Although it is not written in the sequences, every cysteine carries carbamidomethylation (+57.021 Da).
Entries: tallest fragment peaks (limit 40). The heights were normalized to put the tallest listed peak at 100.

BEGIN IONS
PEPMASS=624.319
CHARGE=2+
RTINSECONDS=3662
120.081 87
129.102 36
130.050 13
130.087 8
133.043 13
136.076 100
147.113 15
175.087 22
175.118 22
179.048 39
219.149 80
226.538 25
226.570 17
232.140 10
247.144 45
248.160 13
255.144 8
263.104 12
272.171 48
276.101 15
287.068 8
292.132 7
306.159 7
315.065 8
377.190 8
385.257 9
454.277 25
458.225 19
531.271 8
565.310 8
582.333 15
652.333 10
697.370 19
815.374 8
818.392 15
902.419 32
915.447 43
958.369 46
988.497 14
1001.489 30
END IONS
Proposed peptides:
1. VFVSYENYVK - fairly high
Mods: none
Monoisotopic mass: 1246.6234 Da
Backbone bonds with an ion: 4 of 9
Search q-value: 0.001
Residues whose order the peaks leave open: V1-F2, S4-Y5, E6-V9
Assignments:
mz,ion
147.113,y1
652.333,y5
902.419,y7
1001.489,y8
247.144,b2
129.102,y1-H2O
130.087,y1-NH3
219.149,a2
120.081,immonium F
136.076,immonium Y

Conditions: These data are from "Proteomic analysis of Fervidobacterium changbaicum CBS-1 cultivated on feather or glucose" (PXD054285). The sample analysed here came from Fervidobacterium changbaicum. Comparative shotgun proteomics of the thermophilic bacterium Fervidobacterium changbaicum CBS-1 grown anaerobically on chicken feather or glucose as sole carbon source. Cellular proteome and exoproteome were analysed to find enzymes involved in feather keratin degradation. Sample conditions: strain: CBS-1; genome: CP026721. The digesting enzyme was trypsin. The instrument in this experiment was Orbitrap Exploris 480.